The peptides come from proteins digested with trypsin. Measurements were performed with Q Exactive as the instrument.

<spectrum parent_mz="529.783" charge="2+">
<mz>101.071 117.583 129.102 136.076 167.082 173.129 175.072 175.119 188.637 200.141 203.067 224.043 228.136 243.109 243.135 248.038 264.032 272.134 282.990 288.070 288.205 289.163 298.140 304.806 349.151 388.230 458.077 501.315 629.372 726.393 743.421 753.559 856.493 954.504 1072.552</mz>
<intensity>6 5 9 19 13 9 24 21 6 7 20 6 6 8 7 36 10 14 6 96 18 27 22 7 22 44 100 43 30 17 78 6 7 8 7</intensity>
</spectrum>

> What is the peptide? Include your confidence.
DSLNQLVNR, high

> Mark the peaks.
imm Q (101.071), a2 (175.072), y1 (175.119), int(LN-CO) (200.141), b2 (203.067), int(LN) (228.136), int(NQ) (243.109), y2-NH3 (272.134), y2 (289.163), b3-H2O (298.140), y3 (388.230), y4 (501.315), y5 (629.372), y6-NH3 (726.393), y6 (743.421), y7 (856.493)

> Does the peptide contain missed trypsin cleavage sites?
None.

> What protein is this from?
Surfactin synthase subunit 2 (srfAB, Q04747), residues 2138 to 2146.